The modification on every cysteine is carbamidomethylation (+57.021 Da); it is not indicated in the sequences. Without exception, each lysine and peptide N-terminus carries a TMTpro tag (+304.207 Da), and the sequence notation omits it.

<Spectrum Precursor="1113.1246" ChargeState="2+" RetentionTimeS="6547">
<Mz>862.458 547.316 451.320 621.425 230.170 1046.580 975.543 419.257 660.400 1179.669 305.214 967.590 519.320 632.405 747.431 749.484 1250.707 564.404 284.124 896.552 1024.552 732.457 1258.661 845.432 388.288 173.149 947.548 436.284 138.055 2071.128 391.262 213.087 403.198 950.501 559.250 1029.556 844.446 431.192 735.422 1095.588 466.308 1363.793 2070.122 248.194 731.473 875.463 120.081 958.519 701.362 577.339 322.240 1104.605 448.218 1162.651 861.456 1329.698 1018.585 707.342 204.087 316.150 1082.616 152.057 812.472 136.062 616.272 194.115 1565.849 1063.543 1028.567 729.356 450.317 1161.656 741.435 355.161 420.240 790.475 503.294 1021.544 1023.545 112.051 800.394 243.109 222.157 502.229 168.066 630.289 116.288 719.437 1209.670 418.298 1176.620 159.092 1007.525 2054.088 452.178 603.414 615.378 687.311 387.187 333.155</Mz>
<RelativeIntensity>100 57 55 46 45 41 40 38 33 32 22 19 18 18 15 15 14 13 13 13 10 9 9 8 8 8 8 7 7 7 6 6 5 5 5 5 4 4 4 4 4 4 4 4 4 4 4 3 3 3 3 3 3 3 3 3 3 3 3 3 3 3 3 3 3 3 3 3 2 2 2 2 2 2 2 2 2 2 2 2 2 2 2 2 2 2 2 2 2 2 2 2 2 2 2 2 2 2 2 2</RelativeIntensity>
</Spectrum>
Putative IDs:
- NQISDIAPDAFQGLK | 99%
Modified residues: only the fixed ones
Calculated monoisotopic mass: 2224.2349 Da
Backbone bonds with an ion: 14 of 14
Source protein: Slit homolog 3 protein (SLIT3, O75094)
Order not fixed by the main ion series: none
Peak annotations:
451.320 → y1
564.404 → y2
621.425 → y3
749.484 → y4
896.552 → y5
967.590 → y6
1082.616 → y7
1179.669 → y8
1250.707 → y9
1363.793 → y10
1565.849 → y12
419.257 → b1
547.316 → b2
660.400 → b3
747.431 → b4
862.458 → b5
975.543 → b6
1046.580 → b7
1258.661 → b9
1329.698 → b10
603.414 → y3-H2O
731.473 → y4-H2O
732.457 → y4-NH3
1161.656 → y8-H2O
1162.651 → y8-NH3
844.446 → b5-H2O
845.432 → b5-NH3
958.519 → b6-NH3
1028.567 → b7-H2O
1029.556 → b7-NH3
391.262 → a1
519.320 → a2
632.405 → a3
719.437 → a4
947.548 → a6
1018.585 → a7
1104.605 → precursor-NH3++
213.087 → internal-PD
284.124 → internal-APD
316.150 → internal-ISD
333.155 → internal-FQG
355.161 → internal-APDA
387.187 → internal-SDIA
431.192 → internal-PDAF
559.250 → internal-PDAFQ
616.272 → internal-PDAFQG
120.081 → Imm-F
305.214 → intact tag

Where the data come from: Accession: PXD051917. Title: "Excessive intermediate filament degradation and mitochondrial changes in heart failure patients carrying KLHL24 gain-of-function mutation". Organism(s): Homo sapiens. Proteins were proteolysed with trypsin. Spectra were recorded on Orbitrap Exploris 480 using HCD fragmentation.